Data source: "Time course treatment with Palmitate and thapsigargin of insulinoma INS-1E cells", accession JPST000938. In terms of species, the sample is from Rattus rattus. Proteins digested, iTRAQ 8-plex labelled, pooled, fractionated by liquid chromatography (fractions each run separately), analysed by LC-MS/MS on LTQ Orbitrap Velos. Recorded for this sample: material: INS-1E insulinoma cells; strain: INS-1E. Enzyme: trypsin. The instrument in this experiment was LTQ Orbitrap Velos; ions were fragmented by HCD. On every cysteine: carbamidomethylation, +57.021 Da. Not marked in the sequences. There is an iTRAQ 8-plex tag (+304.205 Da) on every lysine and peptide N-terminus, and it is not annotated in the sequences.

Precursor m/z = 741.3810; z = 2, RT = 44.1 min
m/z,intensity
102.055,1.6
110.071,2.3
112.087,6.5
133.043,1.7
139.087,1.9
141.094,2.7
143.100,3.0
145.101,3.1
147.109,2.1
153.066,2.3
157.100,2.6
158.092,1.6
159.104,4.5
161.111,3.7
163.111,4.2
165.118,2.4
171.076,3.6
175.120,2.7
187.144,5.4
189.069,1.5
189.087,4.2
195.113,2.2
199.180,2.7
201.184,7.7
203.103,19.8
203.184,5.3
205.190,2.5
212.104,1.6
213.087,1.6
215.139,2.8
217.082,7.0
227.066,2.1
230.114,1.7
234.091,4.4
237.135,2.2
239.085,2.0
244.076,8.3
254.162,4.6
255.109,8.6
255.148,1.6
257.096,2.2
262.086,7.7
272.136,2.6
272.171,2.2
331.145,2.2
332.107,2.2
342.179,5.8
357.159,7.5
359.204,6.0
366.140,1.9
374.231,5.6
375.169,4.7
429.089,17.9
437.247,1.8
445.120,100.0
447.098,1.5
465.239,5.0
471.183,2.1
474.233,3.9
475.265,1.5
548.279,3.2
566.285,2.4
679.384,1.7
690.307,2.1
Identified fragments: 203.103 y2 +PS; 359.204 y3 +R; 474.233 y4 +D; 690.307 y6 +SE; 465.239 b1 +C; 566.285 b2 +T; 679.384 b3 +L; 342.179 y3-NH3; 548.279 b2-H2O; 437.247 a1; 102.055 imm(E); 112.087 imm(R-NH3); 133.043 imm(C(cam))
Possible identities:
* CTLISEDRPS [90%]
Modifications: only the fixed ones | Monoisotopic mass: 1480.7498 Da | Precursor error: -1.6 ppm | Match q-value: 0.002 | Source protein: Octanoyl-[acyl-carrier-protein]:protein N-octanoyltransferase LIPT2, mitochondrial (Lipt2, A6I6L6) | Location: 222-231